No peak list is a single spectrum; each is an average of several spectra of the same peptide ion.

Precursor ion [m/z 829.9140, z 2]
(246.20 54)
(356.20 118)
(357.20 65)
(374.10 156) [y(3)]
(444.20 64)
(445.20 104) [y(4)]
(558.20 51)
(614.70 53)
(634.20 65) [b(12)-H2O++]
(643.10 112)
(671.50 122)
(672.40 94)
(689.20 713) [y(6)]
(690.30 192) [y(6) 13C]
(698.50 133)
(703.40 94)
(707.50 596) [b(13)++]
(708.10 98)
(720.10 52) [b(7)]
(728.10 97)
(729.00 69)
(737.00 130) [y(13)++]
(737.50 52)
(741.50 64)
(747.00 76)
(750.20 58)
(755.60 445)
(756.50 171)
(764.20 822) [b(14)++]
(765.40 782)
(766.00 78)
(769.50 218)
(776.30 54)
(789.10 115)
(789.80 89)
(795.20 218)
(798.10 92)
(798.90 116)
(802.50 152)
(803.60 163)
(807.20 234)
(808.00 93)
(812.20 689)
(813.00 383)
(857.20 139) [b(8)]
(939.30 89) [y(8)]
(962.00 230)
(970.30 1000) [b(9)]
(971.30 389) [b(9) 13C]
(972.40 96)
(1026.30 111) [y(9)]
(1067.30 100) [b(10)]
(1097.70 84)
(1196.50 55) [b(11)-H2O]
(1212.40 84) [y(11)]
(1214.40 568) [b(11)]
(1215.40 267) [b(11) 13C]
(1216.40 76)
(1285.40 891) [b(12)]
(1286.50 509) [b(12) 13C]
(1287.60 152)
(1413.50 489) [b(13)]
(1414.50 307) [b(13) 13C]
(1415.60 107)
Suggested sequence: SVM[+15.9949]IDASHLPFAQNI (0.99)
Intensity explained: 55%; Source protein: D-tagatose-1,6-bisphosphate aldolase subunit GatY (gatY, P0C8J6); Order taken from the database: S1-V2, M3-I4, D5-A6

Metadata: Sample origin: Escherichia coli. How were the ions fragmented? By CID. MS2 resolution: low (0.5 m/z tolerance).